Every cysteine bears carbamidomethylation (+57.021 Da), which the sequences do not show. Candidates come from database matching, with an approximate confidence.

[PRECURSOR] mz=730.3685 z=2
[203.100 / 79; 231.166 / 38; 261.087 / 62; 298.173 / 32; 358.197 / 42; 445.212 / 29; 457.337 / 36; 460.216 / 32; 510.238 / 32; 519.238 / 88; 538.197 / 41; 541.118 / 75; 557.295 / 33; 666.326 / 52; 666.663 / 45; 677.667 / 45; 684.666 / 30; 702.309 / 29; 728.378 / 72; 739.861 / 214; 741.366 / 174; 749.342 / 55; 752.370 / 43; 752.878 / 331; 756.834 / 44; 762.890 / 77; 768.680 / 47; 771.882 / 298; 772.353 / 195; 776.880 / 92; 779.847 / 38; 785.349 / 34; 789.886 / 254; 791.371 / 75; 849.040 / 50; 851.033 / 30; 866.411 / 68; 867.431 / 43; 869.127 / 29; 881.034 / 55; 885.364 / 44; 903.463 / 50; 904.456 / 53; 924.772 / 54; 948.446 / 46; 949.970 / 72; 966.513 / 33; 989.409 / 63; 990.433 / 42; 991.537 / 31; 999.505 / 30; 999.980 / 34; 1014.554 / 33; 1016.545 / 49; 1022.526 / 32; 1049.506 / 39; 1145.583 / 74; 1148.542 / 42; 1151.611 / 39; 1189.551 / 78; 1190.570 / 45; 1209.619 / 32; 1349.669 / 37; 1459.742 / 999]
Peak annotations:
- b_5, 557.295
- y_7-H2O, 772.353
- y_8, 903.463
- y_9-NH3, 999.505
- y_9, 1016.545
- y_10, 1145.583
- parent, 1459.742
Possible sequences:
1. NSIELIGNEIDSR (good)
Modified residues: none | Elemental formula: C60H102N18O24 | Calculated mass: 1458.7314 Da | Matched intensity: 28% | Bond coverage: 3 of 12 | Source protein: MoxR-like ATPase (CPM_0747, A0A1N5TZP0) | Neutral mass: 1458.722 Da | Stretches of unproven order: N1-I3, I6-R13

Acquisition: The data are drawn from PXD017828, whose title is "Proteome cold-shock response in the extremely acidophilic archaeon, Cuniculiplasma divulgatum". The sample originates from Cuniculiplasma divulgatum. Sample conditions: strain: S5 (JCM 30642T); material: cells; medium: modified DSMZ medium 88. enzyme=trypsin.